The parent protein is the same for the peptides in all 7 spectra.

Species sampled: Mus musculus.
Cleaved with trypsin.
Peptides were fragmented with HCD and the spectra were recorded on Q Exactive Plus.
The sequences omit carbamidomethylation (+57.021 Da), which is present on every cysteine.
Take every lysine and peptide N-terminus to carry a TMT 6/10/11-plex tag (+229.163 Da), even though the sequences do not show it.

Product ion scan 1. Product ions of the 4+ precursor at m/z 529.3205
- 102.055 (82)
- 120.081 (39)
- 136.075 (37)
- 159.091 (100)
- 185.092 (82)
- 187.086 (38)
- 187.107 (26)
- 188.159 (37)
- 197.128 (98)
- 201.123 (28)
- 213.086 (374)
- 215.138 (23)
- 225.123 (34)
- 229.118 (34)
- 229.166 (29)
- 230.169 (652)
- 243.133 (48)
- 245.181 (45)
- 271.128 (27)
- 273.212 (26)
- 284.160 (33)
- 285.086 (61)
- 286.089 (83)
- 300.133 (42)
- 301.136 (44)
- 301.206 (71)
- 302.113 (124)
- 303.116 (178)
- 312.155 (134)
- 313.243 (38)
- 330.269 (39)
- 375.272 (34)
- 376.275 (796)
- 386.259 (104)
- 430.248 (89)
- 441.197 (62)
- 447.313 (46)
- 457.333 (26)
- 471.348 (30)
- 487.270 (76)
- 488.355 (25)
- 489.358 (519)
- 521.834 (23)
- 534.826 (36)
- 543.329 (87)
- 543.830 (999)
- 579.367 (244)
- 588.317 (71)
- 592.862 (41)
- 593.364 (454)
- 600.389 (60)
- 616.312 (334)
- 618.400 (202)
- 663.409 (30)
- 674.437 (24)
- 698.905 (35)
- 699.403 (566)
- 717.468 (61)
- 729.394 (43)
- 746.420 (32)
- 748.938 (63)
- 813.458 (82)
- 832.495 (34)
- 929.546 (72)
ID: AEGEIKVPDVELK
Certainty: 99%
Peak labels:
543.830: b6^2+
376.275: y1
230.169: cleaved tag
699.403: b9^2+
489.358: y2
593.364: b7^2+
213.086: int(PD)
616.312: b4
618.400: y3
312.155: int(VPD)
197.128: int(VP)
430.248: b2
813.458: b11^2+
102.055: imm(E)
185.092: int(PD-28)
487.270: b3
929.546: y6
588.317: a4
301.206: b1
748.938: b10^2+
441.197: int(PDVE)
717.468: y4
600.389: y3-18
243.133: int(EI)
245.181: y2^2+
729.394: b5
534.826: b6-18^2+
229.118: int(VE)
832.495: y5
225.123: int(EI-18)
471.348: y2-18
201.123: int(VE-28)
457.333: int(KV)
273.212: a1
215.138: int(EI-28)

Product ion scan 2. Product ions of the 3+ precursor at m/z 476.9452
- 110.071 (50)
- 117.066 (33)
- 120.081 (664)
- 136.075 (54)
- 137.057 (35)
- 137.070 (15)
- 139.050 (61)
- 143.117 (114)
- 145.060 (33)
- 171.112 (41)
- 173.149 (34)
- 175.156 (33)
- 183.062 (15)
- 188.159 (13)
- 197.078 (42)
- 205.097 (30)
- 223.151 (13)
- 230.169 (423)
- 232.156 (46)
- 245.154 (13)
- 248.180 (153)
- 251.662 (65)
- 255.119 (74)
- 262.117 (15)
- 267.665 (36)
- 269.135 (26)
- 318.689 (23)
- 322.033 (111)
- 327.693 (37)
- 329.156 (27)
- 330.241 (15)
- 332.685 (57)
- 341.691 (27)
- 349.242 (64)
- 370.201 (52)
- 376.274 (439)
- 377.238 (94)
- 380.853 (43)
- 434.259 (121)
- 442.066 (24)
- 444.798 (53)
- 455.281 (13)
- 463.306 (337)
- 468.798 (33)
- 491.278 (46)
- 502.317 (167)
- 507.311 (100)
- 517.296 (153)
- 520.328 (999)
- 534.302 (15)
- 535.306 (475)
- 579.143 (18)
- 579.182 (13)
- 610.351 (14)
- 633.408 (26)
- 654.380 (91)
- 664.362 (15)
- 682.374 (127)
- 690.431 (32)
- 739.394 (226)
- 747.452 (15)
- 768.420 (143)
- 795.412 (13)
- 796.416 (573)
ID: FGTFGGLGSK
Certainty: 99%
Peak labels:
520.328: y3
120.081: imm(F)
796.416: b6
535.306: b3
376.274: y1
230.169: cleaved tag
463.306: y2
739.394: b5
502.317: y3-18
517.296: b3-18
768.420: a6
682.374: b4
434.259: b2
143.117: int(GL-28)
507.311: a3
377.238: b1
654.380: a4
251.662: y3-18^2+
349.242: a1
232.156: y2^2+
171.112: int(GL)
117.066: int(GS-28)
145.060: int(GS)
690.431: y5
205.097: int(FG)
633.408: y4
262.117: int(FGG)
747.452: y6
664.362: b4-18
223.151: y2-18^2+

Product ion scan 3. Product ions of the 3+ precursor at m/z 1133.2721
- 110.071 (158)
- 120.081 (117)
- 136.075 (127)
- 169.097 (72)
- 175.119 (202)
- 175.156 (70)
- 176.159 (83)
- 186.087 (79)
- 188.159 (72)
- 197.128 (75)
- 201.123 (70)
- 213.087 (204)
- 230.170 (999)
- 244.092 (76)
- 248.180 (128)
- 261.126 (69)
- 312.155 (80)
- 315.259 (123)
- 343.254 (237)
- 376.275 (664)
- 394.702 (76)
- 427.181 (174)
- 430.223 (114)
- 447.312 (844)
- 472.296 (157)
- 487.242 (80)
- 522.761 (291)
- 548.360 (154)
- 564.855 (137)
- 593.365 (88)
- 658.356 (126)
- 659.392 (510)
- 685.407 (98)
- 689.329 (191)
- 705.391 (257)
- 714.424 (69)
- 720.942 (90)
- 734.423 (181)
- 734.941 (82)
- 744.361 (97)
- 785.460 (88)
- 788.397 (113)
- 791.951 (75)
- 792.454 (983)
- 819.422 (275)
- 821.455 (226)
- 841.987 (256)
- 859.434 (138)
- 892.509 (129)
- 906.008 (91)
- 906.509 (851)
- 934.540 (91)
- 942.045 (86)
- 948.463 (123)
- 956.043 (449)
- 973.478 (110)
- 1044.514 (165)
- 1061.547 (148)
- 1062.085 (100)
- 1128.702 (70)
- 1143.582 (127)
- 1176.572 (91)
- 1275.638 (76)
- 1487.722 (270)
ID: LEGELKGPSVDVEVPDVDLECPDAK
Certainty: 99%
Peak labels:
230.170: cleaved tag
792.454: b11^2+
906.509: b13^2+
447.312: y2
376.275: y1
659.392: y4
956.043: b14^2+
522.761: y7-17^2+
819.422: y5
1487.722: y11
841.987: b12^2+
343.254: b1
213.087: int(PD)
427.181: int(PDVD)
1044.514: y7-17
472.296: b2
1061.547: y7
564.855: b6^2+
658.356: b4
315.259: a1
948.463: y6
1062.085: b16^2+
685.407: b9^2+
744.361: y11^2+
1176.572: y8
593.365: b7^2+
734.941: b10^2+
312.155: int(VPD)
1275.638: y9
197.128: int(VP)
1128.702: b6

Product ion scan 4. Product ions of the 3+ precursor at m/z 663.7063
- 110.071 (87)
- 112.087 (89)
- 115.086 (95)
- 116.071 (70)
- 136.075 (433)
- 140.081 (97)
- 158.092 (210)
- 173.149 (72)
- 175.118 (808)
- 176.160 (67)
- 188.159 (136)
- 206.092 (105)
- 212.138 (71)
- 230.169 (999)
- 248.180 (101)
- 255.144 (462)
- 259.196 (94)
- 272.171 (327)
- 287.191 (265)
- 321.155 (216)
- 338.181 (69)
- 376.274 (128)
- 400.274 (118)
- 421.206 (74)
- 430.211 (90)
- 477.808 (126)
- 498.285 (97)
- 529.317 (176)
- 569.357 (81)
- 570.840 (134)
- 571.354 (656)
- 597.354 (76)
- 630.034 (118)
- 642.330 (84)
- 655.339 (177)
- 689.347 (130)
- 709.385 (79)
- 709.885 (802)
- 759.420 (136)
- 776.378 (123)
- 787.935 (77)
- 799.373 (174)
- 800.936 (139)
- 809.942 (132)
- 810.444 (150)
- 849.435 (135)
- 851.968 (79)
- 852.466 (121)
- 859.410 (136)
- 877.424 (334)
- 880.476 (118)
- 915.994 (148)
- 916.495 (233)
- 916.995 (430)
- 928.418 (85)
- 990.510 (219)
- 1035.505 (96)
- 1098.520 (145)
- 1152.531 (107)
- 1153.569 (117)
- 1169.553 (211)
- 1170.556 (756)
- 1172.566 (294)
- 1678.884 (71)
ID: GPNVKGEYDVTVPR
Certainty: 99%
Peak labels:
230.169: cleaved tag
175.118: y1
709.885: b9^2+
571.354: y5
255.144: y2-17
136.075: imm(Y)
272.171: y2
287.191: b1
158.092: y1-17
810.444: b11^2+ 13C
800.936: b11-18^2+
759.420: b10^2+
849.435: y7
570.840: b7^2+
809.942: b11^2+
477.808: b5^2+
852.466: y13^2+ 13C
498.285: b3
1035.505: y9
259.196: a1
112.087: imm(R-17)
569.357: a4
851.968: y13^2+
597.354: b4

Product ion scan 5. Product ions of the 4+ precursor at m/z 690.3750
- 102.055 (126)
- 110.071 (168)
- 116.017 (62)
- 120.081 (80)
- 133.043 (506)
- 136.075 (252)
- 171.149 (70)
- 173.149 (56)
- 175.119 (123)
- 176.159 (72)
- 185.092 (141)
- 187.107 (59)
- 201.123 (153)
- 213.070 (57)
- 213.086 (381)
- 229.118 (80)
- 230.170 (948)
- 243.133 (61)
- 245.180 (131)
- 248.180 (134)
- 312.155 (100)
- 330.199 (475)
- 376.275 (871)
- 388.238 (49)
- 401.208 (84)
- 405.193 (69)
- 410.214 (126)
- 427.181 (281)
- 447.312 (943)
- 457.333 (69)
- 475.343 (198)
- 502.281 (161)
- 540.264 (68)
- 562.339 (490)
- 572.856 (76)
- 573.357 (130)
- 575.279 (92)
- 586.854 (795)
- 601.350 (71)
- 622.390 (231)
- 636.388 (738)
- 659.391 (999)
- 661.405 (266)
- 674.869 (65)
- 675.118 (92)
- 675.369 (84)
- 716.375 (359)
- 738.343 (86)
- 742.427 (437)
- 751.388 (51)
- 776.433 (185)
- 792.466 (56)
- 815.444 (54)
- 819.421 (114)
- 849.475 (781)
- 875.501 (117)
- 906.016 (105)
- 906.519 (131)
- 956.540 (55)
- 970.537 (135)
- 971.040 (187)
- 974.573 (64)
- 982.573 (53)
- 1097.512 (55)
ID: GTNVDVKVPDVDLECPDAK
Certainty: 99%
Peak labels:
659.391: y4
230.170: cleaved tag
447.312: y2
376.275: y1
586.854: b7^2+
849.475: b12^2+
636.388: b8^2+
133.043: imm(C(cam))
562.339: y3
330.199: y4^2+
742.427: b10^2+
213.086: int(PD)
716.375: b5
427.181: int(PDVD)
971.040: b14^2+ 13C
502.281: b3
201.123: int(DL-28)
185.092: int(PD-28)
970.537: b14^2+
906.519: b13^2+ 13C
573.357: a4
102.055: imm(E)
410.214: y5^2+
819.421: y5
906.016: b13^2+
312.155: int(VPD)
401.208: y5-18^2+
229.118: int(DL)
601.350: b4
457.333: int(VK)
540.264: int(PDVDL)
243.133: int(LE)
815.444: b6
388.238: b2

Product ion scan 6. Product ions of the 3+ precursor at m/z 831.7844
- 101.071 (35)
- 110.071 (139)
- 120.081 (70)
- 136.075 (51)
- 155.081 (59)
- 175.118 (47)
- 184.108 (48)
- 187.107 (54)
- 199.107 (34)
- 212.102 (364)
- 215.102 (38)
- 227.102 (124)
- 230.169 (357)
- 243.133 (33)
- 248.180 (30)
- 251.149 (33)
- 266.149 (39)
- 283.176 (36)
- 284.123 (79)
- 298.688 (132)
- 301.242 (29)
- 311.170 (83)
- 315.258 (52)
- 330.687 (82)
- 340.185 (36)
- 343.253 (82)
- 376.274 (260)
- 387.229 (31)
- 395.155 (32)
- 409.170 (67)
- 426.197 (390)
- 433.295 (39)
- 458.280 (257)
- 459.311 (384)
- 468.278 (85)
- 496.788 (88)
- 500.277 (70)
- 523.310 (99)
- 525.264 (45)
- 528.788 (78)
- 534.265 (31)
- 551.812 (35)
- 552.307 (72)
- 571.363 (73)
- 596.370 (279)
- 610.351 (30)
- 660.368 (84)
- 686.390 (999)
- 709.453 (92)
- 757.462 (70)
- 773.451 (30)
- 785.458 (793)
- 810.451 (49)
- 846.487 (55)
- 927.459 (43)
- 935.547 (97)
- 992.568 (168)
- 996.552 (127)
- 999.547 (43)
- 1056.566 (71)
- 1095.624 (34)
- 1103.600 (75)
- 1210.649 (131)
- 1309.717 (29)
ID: LDIDVPNVDVQGPELHM[+15.9949]K
Certainty: 99%
Peak labels:
686.390: b4
785.458: b5
426.197: int(DVPN)
459.311: y2-64
212.102: int(PN)
230.169: cleaved tag
596.370: y3-64
376.274: y1
458.280: b2
992.568: y7-64
110.071: imm(H)
298.688: y3-64^2+
1210.649: b9
996.552: b7
227.102: int(PE)
523.310: y2
935.547: y6-64
709.453: y4-64
496.788: y7-64^2+
468.278: y6-64^2+
660.368: y3
311.170: int(VPN)
330.687: y3^2+
343.253: b1
284.123: int(GPE)
528.788: y7^2+
571.363: b3
1056.566: y7
500.277: y6^2+
757.462: a5
155.081: int(GP)
187.107: int(DV-28)
315.258: a1
810.451: precursor-64^3+
184.108: int(PN-28)
525.264: int(PNVDV)
999.547: y6
215.102: int(DV)
340.185: int(PEL)
101.071: imm(Q)
199.107: int(PE-28)
1095.624: b8
243.133: int(EL)
251.149: int(LH)
387.229: y4^2+
773.451: y4
1309.717: b10

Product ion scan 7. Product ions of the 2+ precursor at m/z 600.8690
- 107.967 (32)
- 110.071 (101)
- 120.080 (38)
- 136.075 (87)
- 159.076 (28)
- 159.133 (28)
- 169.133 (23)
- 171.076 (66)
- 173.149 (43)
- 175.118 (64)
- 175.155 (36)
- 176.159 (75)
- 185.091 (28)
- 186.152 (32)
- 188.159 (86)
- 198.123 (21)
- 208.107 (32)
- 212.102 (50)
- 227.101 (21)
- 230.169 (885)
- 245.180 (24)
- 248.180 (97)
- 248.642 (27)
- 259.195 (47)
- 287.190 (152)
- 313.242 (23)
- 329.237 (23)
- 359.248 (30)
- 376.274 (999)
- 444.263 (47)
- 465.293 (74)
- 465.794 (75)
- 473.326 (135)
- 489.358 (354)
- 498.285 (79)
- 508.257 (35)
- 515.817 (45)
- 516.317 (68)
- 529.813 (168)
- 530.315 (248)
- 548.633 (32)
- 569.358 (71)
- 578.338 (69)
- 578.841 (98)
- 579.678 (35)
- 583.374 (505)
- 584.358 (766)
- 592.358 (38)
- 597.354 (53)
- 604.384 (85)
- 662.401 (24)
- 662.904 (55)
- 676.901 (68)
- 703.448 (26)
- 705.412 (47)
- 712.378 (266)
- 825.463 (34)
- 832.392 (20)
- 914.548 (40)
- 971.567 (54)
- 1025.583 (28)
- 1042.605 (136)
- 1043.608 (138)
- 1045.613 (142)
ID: GPNVDIK
Certainty: 99%
Peak labels:
376.274: y1
230.169: cleaved tag
489.358: y2
712.378: b5
287.190: b1
604.384: y3
498.285: b3
569.358: a4
597.354: b4
259.195: a1
914.548: y6
592.358: precursor-17^2+
825.463: b6
359.248: y1-17
703.448: y4

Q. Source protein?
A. AHNAK nucleoprotein (Ahnak, E9Q616).